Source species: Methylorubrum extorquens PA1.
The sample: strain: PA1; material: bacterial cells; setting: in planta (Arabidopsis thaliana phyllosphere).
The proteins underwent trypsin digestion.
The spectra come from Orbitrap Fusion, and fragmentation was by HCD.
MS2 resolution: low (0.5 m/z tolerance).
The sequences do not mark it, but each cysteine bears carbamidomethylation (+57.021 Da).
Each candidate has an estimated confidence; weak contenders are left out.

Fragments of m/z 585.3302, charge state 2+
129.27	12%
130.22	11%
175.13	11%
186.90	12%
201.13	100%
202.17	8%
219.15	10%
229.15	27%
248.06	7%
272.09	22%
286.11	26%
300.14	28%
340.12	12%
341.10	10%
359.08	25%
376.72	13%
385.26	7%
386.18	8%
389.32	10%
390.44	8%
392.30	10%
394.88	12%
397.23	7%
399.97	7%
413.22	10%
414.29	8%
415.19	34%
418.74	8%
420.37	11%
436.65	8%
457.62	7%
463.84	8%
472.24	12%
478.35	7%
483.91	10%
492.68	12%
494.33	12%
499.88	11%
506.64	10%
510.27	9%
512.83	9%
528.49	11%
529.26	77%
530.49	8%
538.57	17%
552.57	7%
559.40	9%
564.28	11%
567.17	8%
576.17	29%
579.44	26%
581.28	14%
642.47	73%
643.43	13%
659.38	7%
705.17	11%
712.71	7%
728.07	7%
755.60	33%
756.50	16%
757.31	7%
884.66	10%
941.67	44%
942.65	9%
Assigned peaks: {"y(1)": 175.13, "a(2)": 201.13, "b(2)": 229.15, "y(2)": 272.09, "b(3)": 286.11, "y(3)": 359.08, "b(4)-H2O": 397.23, "b(4)": 415.19, "y(4)": 472.24, "b(5)-H2O": 510.27, "y(5)": 529.26, "p-H2O²⁺": 576.17, "y(6)": 642.47, "y(6) iso1": 643.43, "y(7)": 755.60, "y(7) iso1": 756.50, "y(8)": 884.66, "y(9)": 941.67, "y(9) iso1": 942.65}
Shortlist:
1. DIGEILGLSPR [99%]
Mods: none | Molecular formula: C51H88N14O17 | Calculated mass: 1168.6452 Da | Precursor mass error: +0.6 ppm | Intensity explained: 55% | Bond coverage: 9 of 10 | Neutral mass: 1168.646 Da | Order taken from the database: D1-I2